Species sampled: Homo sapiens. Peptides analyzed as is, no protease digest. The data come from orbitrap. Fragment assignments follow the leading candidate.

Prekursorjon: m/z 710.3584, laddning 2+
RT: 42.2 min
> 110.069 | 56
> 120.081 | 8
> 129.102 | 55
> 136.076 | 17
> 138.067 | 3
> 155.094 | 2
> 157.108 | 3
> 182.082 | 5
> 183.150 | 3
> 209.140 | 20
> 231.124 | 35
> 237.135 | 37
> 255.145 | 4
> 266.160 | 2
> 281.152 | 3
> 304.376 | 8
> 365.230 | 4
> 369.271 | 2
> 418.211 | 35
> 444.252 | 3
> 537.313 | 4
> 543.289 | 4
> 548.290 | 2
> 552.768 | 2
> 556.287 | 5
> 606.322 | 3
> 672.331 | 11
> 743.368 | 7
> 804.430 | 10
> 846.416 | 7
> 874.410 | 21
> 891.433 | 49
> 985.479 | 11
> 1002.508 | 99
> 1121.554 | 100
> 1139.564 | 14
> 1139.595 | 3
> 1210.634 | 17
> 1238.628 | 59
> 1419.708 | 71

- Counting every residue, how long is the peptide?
  Peptide length = 12 residues.

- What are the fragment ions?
  110.069 -> H immonium, 136.076 -> Y immonium, 182.082 -> y1, 209.140 -> int(HV-CO), 237.135 -> int(HV), 266.160 -> int(KH), 281.152 -> y2, 365.230 -> int(KHV), 418.211 -> y3, 543.289 -> b5, 672.331 -> b6, 743.368 -> b7, 846.416 -> a8, 874.410 -> b8, 985.479 -> b9-NH3, 1002.508 -> b9, 1121.554 -> b10-H2O, 1139.564 -> b10, 1210.634 -> a11, 1238.628 -> b11, 1419.708 -> prec

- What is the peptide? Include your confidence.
  RVSAEEAMKHVY
Estimated probability: 99%